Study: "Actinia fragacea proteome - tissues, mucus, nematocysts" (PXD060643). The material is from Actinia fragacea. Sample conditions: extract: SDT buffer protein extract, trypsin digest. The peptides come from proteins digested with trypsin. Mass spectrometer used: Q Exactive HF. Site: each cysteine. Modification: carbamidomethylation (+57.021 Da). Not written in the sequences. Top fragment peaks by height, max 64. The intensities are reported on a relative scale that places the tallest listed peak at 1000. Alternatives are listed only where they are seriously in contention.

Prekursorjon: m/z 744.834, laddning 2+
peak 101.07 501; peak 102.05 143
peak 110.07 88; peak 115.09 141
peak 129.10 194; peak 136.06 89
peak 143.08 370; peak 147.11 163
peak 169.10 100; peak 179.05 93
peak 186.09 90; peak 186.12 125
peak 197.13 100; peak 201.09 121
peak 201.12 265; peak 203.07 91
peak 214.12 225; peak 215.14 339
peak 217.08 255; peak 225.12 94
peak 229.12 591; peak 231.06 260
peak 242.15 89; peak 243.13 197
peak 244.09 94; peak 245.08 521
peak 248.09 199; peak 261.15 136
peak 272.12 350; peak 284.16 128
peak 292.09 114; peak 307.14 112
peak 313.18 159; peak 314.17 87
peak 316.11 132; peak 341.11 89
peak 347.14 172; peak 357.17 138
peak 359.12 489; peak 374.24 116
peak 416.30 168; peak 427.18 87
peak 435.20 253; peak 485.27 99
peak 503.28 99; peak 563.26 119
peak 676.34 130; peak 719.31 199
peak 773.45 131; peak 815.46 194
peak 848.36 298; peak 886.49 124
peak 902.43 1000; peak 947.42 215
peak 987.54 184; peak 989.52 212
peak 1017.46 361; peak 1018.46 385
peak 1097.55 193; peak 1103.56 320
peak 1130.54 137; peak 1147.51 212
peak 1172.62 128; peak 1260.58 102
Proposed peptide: DDQLDPELQGACK
Conf.: 0.99
Modifications: only the fixed ones
Molecular formula: C60H97N17O25S
Monoisotopic mass: 1487.6562 Da
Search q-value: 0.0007
Protein: Golgi apparatus protein 1-like isoform X1 (LOC116292546, A0A6P8HIS0)
Peaks accounted for: 147.11 -> y1; 307.14 -> y2; 435.20 -> y4; 563.26 -> y5; 676.34 -> y6; 902.43 -> y8; 1017.46 -> y9; 1130.54 -> y10; 231.06 -> b2; 359.12 -> b3; 129.10 -> y1-H2O; 341.11 -> b3-H2O; 203.07 -> a2; 357.17 -> internal DQL; 101.07 -> imm(Q); 102.05 -> imm(E); 1018.46 -> y9 iso1